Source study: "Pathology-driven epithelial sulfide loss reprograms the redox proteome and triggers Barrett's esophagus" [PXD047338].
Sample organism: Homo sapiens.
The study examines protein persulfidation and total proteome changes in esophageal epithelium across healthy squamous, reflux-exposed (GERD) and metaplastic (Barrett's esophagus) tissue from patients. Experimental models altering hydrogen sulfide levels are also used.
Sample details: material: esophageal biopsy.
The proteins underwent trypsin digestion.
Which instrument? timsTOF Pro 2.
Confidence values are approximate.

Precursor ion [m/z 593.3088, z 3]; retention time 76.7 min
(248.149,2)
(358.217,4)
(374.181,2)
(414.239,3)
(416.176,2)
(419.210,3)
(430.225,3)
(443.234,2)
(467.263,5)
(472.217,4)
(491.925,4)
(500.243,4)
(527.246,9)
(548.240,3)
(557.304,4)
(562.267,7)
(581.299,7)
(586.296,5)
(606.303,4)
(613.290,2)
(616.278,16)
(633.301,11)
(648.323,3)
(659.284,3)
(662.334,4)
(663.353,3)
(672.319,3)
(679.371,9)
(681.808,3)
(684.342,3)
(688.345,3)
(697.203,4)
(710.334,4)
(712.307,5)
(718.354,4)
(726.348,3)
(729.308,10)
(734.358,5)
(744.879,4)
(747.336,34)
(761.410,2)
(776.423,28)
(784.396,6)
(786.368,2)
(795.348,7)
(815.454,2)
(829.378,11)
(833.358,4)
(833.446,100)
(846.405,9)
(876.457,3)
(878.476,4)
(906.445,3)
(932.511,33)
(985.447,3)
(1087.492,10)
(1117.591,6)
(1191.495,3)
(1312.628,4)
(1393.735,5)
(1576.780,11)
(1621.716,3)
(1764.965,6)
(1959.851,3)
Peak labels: 679.371 -> y5, 776.423 -> y6 +P, 833.446 -> y7 +G, 932.511 -> y8 +V, 633.301 -> b6, 747.336 -> b7 +N, 846.405 -> b8 +V, 829.378 -> b8-NH3
Peptide: QFASQANVVGPW(kyn)IQTK - long shot, 30%
Measured neutral mass: 1776.905 Da